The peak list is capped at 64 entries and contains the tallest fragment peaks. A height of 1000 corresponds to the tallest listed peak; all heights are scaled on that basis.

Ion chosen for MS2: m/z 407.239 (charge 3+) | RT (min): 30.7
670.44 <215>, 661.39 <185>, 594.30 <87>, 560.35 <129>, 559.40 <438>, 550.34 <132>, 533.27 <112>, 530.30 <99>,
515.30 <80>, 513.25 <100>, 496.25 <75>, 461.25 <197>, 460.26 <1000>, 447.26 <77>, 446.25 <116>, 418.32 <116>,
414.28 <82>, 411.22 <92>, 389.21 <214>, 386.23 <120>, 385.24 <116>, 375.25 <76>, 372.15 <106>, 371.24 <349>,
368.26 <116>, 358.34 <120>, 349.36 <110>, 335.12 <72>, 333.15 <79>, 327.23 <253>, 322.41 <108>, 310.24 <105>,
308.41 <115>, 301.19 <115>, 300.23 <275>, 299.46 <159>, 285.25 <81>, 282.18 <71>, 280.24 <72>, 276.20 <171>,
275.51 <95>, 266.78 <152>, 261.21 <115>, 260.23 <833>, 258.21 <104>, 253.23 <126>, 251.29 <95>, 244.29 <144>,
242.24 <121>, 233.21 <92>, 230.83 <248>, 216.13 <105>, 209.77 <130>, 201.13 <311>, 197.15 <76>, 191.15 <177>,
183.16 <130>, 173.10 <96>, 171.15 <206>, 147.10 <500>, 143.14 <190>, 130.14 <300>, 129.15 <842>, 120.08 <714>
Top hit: FKGLSQVAEIK
Chance of being right: 99%
Could also be: none
PTMs: none; Elemental formula: C56H94N14O16; Calculated monoisotopic mass: 1218.6972 Da; Explained intensity: 53%; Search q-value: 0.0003; Taxon: Ruminiclostridium cellulolyticum; Observed mass: 1218.695 Da
Matched peaks:
  120.08 immonium F
  129.15 y1-18
  147.10 y1
  242.24 y2-18
  258.21 b2-18 or b5-18(2+)
  260.23 y2
  276.20 b2
  280.24 y5(2+)
  333.15 b3
  371.24 y3-18
  372.15 y3-18+i
  389.21 y3
  418.32 a4
  446.25 b4
  460.26 y4
  461.25 y4+i
  515.30 b5-18
  533.27 b5
  559.40 y5
  560.35 y5+i
  661.39 b6

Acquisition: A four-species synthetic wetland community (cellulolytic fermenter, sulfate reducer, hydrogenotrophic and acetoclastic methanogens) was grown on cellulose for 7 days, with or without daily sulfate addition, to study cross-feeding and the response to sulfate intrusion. The sample: organism: Ruminiclostridium cellulolyticum + Desulfovibrio vulgaris + Methanospirillum hungatei + Methanosaeta concilii; strain: H10 + Hildenborough + JF-1 + GP6; material: cells (quad-culture cell pellet); medium: modified VM medium with 10 g/L cellulose. Digested with trypsin. Precursors were fragmented using HCD; instrument: LTQ Orbitrap Elite. MS2 resolution: low (0.5 m/z tolerance).